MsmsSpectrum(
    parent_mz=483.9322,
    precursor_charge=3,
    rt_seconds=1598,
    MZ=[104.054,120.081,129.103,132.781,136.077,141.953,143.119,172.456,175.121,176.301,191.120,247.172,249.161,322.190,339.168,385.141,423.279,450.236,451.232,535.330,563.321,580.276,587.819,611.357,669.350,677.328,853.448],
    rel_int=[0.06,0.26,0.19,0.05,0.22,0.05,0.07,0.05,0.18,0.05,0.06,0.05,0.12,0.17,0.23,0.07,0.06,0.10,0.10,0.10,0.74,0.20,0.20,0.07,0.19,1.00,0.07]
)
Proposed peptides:
1. KTGYIPLPEFER [high, 99%]
Mods: none
Mass error: +5.8 ppm
Explained intensity: 66%
Backbone bonds with an ion: 6 of 11
Protein: Glycosyl transferase, family 1 (DEACI_0194, A0A8S0W1M8)
Location: 276-287
Protein's organism: Acididesulfobacillus acetoxydans
Measured neutral mass: 1448.775 Da
Order not shown by the fragments: K1-Y4, P6-L7, F10-E11
Marked peaks: [(120.081, "imm(F)"), (136.077, "imm(Y)"), (175.121, "y1"), (339.168, "y5++"), (450.236, "b4"), (451.232, "y3"), (535.330, "a5"), (563.321, "b5"), (580.276, "y4"), (677.328, "y5")]

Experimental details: The sample derives from Acididesulfobacillus acetoxydans. Recorded for this sample: strain: DSM 29876; material: cells; medium: anoxic basal medium with glycerol and yeast extract; time: mid-exponential phase; treatment: nitrate as electron acceptor (20 mM nitrate). Digestion was done with trypsin. Setup: Orbitrap Exploris 480, HCD.